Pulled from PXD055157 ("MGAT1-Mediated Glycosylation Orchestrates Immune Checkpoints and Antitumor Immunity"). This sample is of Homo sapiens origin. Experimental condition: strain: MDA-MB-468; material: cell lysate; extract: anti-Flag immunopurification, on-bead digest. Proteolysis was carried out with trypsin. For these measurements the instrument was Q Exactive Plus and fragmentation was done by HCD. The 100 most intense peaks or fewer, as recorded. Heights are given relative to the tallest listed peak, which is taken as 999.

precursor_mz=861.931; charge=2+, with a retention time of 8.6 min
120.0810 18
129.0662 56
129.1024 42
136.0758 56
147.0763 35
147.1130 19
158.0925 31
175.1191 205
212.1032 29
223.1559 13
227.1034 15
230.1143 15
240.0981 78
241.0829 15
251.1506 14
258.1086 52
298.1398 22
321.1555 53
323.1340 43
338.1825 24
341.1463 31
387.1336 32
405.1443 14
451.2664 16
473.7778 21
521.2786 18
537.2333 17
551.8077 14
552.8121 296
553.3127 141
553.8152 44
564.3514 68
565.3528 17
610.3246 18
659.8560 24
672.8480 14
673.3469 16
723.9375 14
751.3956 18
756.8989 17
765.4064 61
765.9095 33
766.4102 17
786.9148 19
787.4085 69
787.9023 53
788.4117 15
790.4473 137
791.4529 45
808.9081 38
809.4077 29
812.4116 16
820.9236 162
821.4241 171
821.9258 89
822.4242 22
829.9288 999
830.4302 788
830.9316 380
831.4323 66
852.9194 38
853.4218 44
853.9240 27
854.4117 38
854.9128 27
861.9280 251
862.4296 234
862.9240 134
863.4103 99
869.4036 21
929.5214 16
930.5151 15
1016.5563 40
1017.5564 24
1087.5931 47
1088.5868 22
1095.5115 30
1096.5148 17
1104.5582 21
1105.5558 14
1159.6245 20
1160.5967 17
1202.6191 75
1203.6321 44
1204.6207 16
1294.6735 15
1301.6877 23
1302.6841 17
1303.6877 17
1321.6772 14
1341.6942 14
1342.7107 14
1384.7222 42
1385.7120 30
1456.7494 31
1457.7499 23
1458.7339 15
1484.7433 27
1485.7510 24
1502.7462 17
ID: EQM(+15.99)VDASRPELLYR (99%)
Modifications: oxidation on M3 | Elemental formula: C73H119N21O25S | Monoisotopic mass: 1721.8407 Da | Share of listed intensity explained: 74% | Cleavages seen: 10 of 13 | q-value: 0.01 | Species: Homo sapiens
Marked peaks: immonium Y (136.0758) | y1-NH3 (158.0925) | y1 (175.1191) | a2 (230.1143) | b2-H2O (240.0981) | b2-NH3 (241.0829) | b2 (258.1086) | y2-NH3 (321.1555) | y2 (338.1825) | b3-CH4SO (341.1463) | b3-H2O (387.1336) | b3 (405.1443) | y3 (451.2664) | y7^2 (473.7778) | y9^2 (552.8121) | y9^2 13C (553.3127) | y9^2 13C2 (553.8152) | y4 (564.3514) | y4 13C (565.3528) | y10^2 (610.3246) | y11^2 (659.8560) | y6 (790.4473) | y6 13C (791.4529) | parent-CH4SO^2 (829.9288) | parent-CH4SO^2 13C (830.4302) | parent-CH4SO^2 13C2 (830.9316) | parent-CH4SO^2 13C3 (831.4323) | parent-H2O^2 (852.9194) | parent-NH3^2 (853.4218) | parent-NH3^2 13C (853.9240) | parent^2 (861.9280) | parent^2 13C (862.4296) | parent^2 13C2 (862.9240) | y7-NH3 (929.5214) | y8-NH3 (1016.5563) | y8-NH3 13C (1017.5564) | y9-NH3 (1087.5931) | y9-NH3 13C (1088.5868) | b10-CH4SO (1095.5115) | b10-CH4SO 13C (1096.5148) | y10-NH3 (1202.6191) | y10-NH3 13C (1203.6321) | y11-NH3 (1301.6877) | y11-NH3 13C (1302.6841) | y11-NH3 13C2 (1303.6877) | b12-CH4SO (1321.6772) | b13-CH4SO (1484.7433) | b13-CH4SO 13C (1485.7510)